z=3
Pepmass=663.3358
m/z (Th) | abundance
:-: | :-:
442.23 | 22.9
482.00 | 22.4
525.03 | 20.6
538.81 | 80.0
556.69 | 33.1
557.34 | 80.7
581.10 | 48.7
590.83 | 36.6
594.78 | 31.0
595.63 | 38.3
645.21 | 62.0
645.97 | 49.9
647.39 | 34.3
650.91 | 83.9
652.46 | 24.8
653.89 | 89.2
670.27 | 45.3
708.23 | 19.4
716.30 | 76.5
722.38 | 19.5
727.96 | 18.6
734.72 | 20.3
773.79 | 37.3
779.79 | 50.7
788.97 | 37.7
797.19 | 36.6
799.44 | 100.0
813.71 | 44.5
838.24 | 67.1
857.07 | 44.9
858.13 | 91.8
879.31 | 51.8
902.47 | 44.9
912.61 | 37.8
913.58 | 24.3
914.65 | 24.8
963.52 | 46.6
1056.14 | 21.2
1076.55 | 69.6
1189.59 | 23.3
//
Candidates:
1. GDDPK[+8.0142]VVDEILELDEQR[+10.0083]	near certain, 99%
PTMs: a heavy SILAC label on K5 and a heavy SILAC label on R17; Chemical formula: C71[13C]12H136N16[15N]6O33; Mass error: -0.5 ppm; Cleavages seen: 8 of 16; Protein: Serine--tRNA ligase (serS, A6QD48); Location: 22-38; Order not fixed by the main ion series: G1-K5, V6-E9, E15-Q16
Peak annotations: 442.23 is y3; 557.34 is y4; 670.27 is y5; 799.44 is y6; 912.61 is y7; 734.72 is y12²⁺; 963.52 is b9; 1076.55 is b10; 538.81 is b10²⁺; 1189.59 is b11; 595.63 is b11²⁺; 716.30 is b13²⁺; 773.79 is b14²⁺; 902.47 is b16²⁺; 652.46 is y5-H2O; 913.58 is y7 iso1

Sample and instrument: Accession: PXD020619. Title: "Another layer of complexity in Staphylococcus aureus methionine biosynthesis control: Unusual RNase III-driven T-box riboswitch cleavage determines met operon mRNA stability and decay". The sample analysed here came from Staphylococcus aureus subsp. aureus str. Newman. Experimental condition: strain: Newman; material: cells; medium: chemically defined medium without methionine; treatment: methionine addition after methionine deprivation; dose: 10 mM methionine. Protein digestion was performed with trypsin. Fragment m/z values are accurate only to about 0.5.